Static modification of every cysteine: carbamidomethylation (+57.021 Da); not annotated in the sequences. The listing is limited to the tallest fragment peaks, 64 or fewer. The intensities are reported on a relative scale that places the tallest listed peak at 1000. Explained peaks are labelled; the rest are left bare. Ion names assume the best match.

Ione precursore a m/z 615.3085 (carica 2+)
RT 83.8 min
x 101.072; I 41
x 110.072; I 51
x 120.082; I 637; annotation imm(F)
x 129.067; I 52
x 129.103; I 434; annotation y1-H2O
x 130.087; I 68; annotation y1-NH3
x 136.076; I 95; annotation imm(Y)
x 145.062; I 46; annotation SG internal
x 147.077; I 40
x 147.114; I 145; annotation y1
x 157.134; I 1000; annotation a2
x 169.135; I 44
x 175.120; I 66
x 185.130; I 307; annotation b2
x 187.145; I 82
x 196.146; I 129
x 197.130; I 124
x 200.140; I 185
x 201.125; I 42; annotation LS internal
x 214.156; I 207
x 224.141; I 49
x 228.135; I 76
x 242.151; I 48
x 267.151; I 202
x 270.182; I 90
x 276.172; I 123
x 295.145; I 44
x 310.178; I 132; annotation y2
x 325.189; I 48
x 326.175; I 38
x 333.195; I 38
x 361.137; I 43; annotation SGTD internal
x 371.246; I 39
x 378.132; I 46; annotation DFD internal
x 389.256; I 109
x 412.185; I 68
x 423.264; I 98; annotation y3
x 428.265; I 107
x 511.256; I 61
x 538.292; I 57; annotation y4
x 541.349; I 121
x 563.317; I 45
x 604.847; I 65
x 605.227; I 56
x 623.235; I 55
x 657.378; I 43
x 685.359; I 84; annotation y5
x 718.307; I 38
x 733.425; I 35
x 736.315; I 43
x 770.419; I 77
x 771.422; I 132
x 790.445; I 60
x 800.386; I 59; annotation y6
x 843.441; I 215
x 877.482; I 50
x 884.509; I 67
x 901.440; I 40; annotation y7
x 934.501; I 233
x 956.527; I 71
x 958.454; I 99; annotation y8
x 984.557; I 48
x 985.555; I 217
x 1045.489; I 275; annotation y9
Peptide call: ALSGTDFDLYK, probability 99%
Modified residues: none
Matched intensity: 49%
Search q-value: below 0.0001
Source protein: ATP-binding cassette transporter (SNQ2, A0A1D8PQ95)
Species: Candida albicans
Residues the ladder does not order: A1-L2
Probable co-eluting peptide: FFGSGGLSSTIR/2 at m/z 614.82, with y1 175.120 | b2 295.145 | y5 563.317 | y7 733.425 | y8 790.445 | y9 877.482 | y10 934.501

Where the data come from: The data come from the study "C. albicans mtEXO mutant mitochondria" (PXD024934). In terms of species, the sample is from Candida albicans. Sample details: material: isolated mitochondria; extract: FASP trypsin digest. Digestion: trypsin. For these measurements the instrument was LTQ Orbitrap Elite and fragmentation was done by HCD.